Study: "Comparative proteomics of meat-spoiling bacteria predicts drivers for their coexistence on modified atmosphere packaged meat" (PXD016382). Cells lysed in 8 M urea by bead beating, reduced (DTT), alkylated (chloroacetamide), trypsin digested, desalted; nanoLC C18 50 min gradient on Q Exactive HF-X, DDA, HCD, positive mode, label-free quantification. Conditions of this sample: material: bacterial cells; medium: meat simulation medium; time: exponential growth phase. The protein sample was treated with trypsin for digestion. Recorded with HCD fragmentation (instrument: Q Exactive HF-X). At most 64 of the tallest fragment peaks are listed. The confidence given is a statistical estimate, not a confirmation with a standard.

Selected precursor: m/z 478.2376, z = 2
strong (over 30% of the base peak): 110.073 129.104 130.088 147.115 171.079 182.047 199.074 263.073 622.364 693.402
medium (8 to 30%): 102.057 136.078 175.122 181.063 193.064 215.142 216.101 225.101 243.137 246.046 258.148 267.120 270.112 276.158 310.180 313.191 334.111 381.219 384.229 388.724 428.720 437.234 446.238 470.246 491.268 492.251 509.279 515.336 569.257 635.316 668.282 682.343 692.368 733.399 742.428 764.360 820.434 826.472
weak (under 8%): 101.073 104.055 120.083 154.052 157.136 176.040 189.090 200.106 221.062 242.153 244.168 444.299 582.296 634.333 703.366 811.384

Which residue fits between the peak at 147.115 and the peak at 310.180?
gap=163.065; residue=tyrosine (Y); residue mass=163.063

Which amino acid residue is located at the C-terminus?
Residue: lysine (K).

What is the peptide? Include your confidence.
DM[Oxidation]AIQAYK (0.99)

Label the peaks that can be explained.
101.073 -> immonium Q, 104.055 -> immonium M, 129.104 -> y1-H2O, 130.088 -> y1-NH3, 136.078 -> immonium Y, 147.115 -> y1, 199.074 -> b2-CH4SO, 263.073 -> b2, 270.112 -> b3-CH4SO, 310.180 -> y2, 313.191 -> internal AIQ, 334.111 -> b3, 381.219 -> y3, 384.229 -> internal AIQA, 446.238 -> precursor-CH4SO++, 491.268 -> y4-H2O, 492.251 -> y4-NH3, 509.279 -> y4, 582.296 -> b6-CH4SO, 622.364 -> y5, 693.402 -> y6

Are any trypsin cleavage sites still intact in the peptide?
It has none.

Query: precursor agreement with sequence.
m/z calculated: 478.2313. Resulting error: +13.2 ppm.

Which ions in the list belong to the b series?
b2 and b3.

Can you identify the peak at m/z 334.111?
The ion b3 accounts for m/z 334.111: the first 3 residues (DMA), charge 1+.